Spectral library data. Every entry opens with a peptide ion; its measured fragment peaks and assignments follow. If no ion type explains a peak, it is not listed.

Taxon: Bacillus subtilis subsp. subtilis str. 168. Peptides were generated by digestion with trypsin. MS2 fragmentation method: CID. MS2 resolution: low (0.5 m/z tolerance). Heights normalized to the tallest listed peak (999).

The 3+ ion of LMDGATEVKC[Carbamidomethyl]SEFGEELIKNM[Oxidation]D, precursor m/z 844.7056
395.16	130	y3
505.26	99	y4-18
523.27	622	y4
524.32	142	y4 iso1
636.37	595	y5
637.38	161	y5 iso1
749.46	321	y6
750.49	142	y6 iso1
763.67	108	b14^2+ or y20^3+
794.53	90	y13^2+
800.72	999	b21^3+
878.56	217	y7
883.65	215	b16-18^2+
892.63	496	b16^2+
908.31	215	y15^2+
949.19	828	b17^2+
972.91	106	y16^2+
1005.44	293	b18^2+
1023.34	221	y17^2+
1064.69	157	y9
1065.64	104	y9 iso1
1069.47	294	b19^2+
1087.40	197	y19^2+ or b10-18
1126.93	548	b20^2+
1144.89	751	y20^2+
1321.69	87	b12
Confidence: 0.99

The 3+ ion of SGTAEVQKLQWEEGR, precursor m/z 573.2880
232.19	42	y2
299.13	102	b4-18
361.17	47	y3
428.19	135	b5-18
446.25	66	b5
490.23	128	y4
521.86	181	b10^2+
523.34	221	y8^2+
525.37	267	y13^3+
527.30	122	b6-18
545.23	134	b6
587.31	224	y9^2+
636.83	617	y10^2+
673.47	57	b7
676.32	449	y5
677.30	87	y5 iso1
701.55	999	y11^2+
737.06	681	y12^2+
743.74	140	b13^2+
804.42	142	y6
914.64	44	b9
Confidence: 0.99

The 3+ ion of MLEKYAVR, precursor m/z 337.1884
217.08	103	a2
245.11	55	b2
274.13	22	y2
318.94	48	y5^2+
345.15	27	y3
374.29	224	b3 or y6-18^2+
383.31	300	y6^2+
439.91	999	y7^2+
508.35	24	y4
Confidence: 0.99

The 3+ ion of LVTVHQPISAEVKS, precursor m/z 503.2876
185.14	51	a2
213.12	56	b2
413.38	20	b4
435.95	159	b8-18^2+
620.36	129	y6
621.40	33	y6 iso1
637.62	104	b12^2+
648.54	999	y12^2+
660.40	24	b6-18
Confidence: 0.99

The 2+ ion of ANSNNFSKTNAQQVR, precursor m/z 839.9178
402.28	142	y3
484.25	139	b5-17
530.30	95	y4
601.45	229	y5
602.41	110	y5 iso1
647.07	316	y11^2+
704.17	485	y12^2+
715.50	725	y6
716.48	257	y6 iso1
747.61	554	y13^2+
816.44	999	y7
817.50	324	y7 iso1
831.15	885	precursor-18^2+
944.61	561	y8
945.65	163	y8 iso1
964.59	108	b9
1031.62	593	y9
1032.73	407	y9 iso1
1078.55	128	b10
1178.82	347	y10
1179.67	161	y10 iso1
Confidence: 0.99